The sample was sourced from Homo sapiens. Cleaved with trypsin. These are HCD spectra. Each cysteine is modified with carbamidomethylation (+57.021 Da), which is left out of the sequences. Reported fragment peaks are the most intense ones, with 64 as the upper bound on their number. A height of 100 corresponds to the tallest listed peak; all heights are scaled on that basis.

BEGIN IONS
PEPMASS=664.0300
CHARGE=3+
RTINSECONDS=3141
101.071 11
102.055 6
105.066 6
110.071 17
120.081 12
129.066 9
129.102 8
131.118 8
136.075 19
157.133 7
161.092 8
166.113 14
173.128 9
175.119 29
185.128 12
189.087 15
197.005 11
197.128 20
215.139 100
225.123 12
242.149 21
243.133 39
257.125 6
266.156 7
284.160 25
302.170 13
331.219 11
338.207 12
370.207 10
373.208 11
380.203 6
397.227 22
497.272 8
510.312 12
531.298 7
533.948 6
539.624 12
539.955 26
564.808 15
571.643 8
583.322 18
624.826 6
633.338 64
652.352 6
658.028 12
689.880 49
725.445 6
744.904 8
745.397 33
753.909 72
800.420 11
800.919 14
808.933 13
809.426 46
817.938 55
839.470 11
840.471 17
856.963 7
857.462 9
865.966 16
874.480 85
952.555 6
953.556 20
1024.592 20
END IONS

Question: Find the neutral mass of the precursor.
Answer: 1989.068 Da, the result of (m/z minus 1.00728) times 3.

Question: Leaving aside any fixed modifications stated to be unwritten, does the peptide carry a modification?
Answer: No, none.

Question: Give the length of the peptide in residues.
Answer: A total of 16 residues.

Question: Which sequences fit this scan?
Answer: {"EILQQLHQQLVEAERR": "99%"}

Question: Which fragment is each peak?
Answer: 175.119 [y1], 331.219 [y2], 166.113 [y2^2], 531.298 [y4], 266.156 [y4^2], 564.808 [y9^2], 633.338 [y10^2], 689.880 [y11^2], 753.909 [y12^2], 817.938 [y13^2], 874.480 [y14^2], 583.322 [y14^3], 243.133 [b2], 624.826 [y10-17^2], 744.904 [y12-18^2], 745.397 [y12-17^2], 808.933 [y13-18^2], 809.426 [y13-17^2], 865.966 [y14-17^2], 225.123 [b2-18], 338.207 [b3-18], 102.055 [a1], 215.139 [a2], 658.028 [precursor-18^3], 242.149 [LQ internal], 257.125 [QQ internal], 370.207 [LQQ internal], 101.071 [imm Q], 110.071 [imm H]